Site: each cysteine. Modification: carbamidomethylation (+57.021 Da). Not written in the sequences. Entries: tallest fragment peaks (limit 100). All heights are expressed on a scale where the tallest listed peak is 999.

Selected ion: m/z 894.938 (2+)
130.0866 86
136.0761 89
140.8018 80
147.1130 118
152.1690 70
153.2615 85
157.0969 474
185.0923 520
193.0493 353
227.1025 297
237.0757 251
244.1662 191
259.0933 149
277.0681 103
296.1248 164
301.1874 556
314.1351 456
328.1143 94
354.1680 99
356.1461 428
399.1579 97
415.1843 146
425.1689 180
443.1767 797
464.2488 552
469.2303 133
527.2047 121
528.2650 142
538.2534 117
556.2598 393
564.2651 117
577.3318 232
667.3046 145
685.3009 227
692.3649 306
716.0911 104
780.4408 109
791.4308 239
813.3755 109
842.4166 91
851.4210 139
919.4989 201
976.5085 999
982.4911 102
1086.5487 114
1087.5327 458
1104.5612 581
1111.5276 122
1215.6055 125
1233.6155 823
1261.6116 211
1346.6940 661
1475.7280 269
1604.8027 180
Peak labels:
| m/z | ion |
|---|---|
| 130.09 | y1-NH3 |
| 136.08 | immonium Y |
| 147.11 | y1 |
| 157.10 | a2 |
| 185.09 | b2 |
| 227.10 | int PE |
| 244.17 | y2 |
| 259.09 | int EE |
| 296.12 | b3-H2O |
| 301.19 | y3 |
| 314.14 | b3 |
| 356.15 | int PEE |
| 415.18 | a4 |
| 425.17 | b4-H2O |
| 443.18 | b4 |
| 464.25 | y4 |
| 469.23 | int PEEL |
| 528.27 | a5 |
| 538.25 | b5-H2O |
| 556.26 | b5 |
| 577.33 | y5 |
| 667.30 | b6-H2O |
| 685.30 | b6 |
| 692.36 | y6 |
| 791.43 | y7 |
| 813.38 | b7 |
| 842.42 | y15-H2O²⁺ |
| 851.42 | y15²⁺ |
| 919.50 | y8 |
| 976.51 | y9 |
| 1086.55 | y10-H2O |
| 1087.53 | y10-NH3 |
| 1104.56 | y10 |
| 1215.61 | y11-H2O |
| 1233.62 | y11 |
| 1346.69 | y12 |
| 1475.73 | y13 |
| 1604.80 | y14 |
Top candidate: SPEELEQGQVDIYGPK
Posterior probability: 0.99
Mods: none
Matched intensity: 85%
Bond coverage: 15 of 15
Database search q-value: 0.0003
Protein: Cytosolic phospholipase A2 epsilon (PLA2G4E, Q3MJ16)
Taxon: Homo sapiens
Measured neutral mass: 1787.861 Da

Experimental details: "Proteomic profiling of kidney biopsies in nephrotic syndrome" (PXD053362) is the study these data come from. The sample was prepared from Homo sapiens. Kidney biopsies from children and adults with idiopathic nephrotic syndrome, classified as minimal change disease or focal segmental glomerulosclerosis across three age groups, were laser-microdissected into glomeruli and tubulointerstitium and analysed by label-free proteomics. The aim was to find proteomic patterns related to histological pattern and age. Recorded for this sample: material: laser-microdissected kidney biopsy tissue (FFPE); clinical group: idiopathic nephrotic syndrome. Peptides were produced with trypsin as the protease. How were the spectra acquired? On Orbitrap Exploris 480, using HCD.